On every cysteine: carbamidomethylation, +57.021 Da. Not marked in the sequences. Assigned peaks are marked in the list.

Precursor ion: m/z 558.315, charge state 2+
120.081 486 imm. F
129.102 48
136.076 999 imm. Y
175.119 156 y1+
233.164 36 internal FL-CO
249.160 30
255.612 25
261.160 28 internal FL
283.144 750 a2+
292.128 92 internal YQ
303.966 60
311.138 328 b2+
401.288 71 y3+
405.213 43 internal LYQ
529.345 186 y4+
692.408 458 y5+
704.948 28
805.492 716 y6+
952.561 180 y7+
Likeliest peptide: YFLYQLLR (0.85) / YFLYQILR (0.10)
Modifications: none
Formula: C56H82N12O12
Calculated monoisotopic mass: 1114.6175 Da
Cleavages seen: 6 of 7

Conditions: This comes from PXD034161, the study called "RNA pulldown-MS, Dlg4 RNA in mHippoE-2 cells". Species sampled: Mus musculus. Conditions of this sample: strain: mHippoE-2; material: hippocampal cell line lysate; extract: RNA pulldown, streptavidin-agarose, biotin elution. Protease used: trypsin. Acquisition was done on Q Exactive HF.